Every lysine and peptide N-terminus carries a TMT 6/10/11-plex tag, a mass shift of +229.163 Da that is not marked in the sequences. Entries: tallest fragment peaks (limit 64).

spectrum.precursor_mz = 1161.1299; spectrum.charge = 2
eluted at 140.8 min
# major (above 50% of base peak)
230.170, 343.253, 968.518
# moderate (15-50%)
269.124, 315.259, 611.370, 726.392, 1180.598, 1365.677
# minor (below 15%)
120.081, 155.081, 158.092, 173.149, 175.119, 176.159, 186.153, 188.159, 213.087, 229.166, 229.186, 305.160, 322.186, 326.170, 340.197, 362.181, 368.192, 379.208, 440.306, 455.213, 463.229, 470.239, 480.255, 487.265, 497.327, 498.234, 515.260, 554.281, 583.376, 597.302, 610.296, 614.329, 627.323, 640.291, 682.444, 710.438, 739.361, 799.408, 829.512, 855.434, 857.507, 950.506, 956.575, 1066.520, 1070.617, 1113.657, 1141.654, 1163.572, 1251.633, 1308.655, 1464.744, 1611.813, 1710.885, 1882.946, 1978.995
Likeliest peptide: LPGNVFVGGAPDLEVFTGFR
Est. probability: 99%
Mods: only the fixed ones
Elemental formula: C106[13C]4H166N25[15N]O29
Calculated monoisotopic mass: 2320.2419 Da
Mass error: +1.5 ppm
Bonds covered: 18 of 19
Precursor neutral mass: 2320.245 Da
Order taken from the database: P11-D12
Fragment ions: 175.119 -> y_1+ +R, 322.186 -> y_2+ +F, 379.208 -> y_3+ +G, 480.255 -> y_4+ +T, 627.323 -> y_5+ +F, 726.392 -> y_6+ +V, 855.434 -> y_7+ +E, 968.518 -> y_8+ +L, 1180.598 -> y_10+ +PD, 1251.633 -> y_11+ +A, 1308.655 -> y_12+ +G, 1365.677 -> y_13+ +G, 1464.744 -> y_14+ +V, 1611.813 -> y_15+ +F, 1710.885 -> y_16+ +V, 1978.995 -> y_19+ +PGN, 343.253 -> b_1+ +L, 440.306 -> b_2+ +P, 497.327 -> b_3+ +G, 611.370 -> b_4+ +N, 710.438 -> b_5+ +V, 857.507 -> b_6+ +F, 956.575 -> b_7+ +V, 1070.617 -> b_9+ +GG, 1141.654 -> b_10+ +A, 158.092 -> y_1-NH3+, 305.160 -> y_2-NH3+, 362.181 -> y_3-NH3+, 463.229 -> y_4-NH3+, 610.296 -> y_5-NH3+, 950.506 -> y_8-H2O+, 1066.520 -> y_9-NH3+, 1163.572 -> y_10-NH3+, 315.259 -> a_1+, 583.376 -> a_4+, 682.444 -> a_5+, 829.512 -> a_6+, 1113.657 -> a_10+, 155.081 -> int PG, 213.087 -> int PD, 269.124 -> int PGN, 326.170 -> int PDL, 368.192 -> int PGNV, 455.213 -> int PDLE, 515.260 -> int PGNVF, 554.281 -> int PDLEV, 614.329 -> int PGNVFV, 120.081 -> imm F, 230.170 -> whole tag

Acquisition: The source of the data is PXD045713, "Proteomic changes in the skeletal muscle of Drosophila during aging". This one is from Drosophila melanogaster. The study asks how the skeletal muscle proteome of Drosophila changes with age, as part of work on the ubiquitin-conjugating enzyme UBE2D/eff in proteostasis. Thoraces from young (1-week) and old (8-week) male w1118 flies (5 biological replicates each) were TMT-labelled, pooled and fractionated, so every run holds all samples. Peptides were produced with trypsin as the protease. Run on Orbitrap Fusion, fragmented with HCD.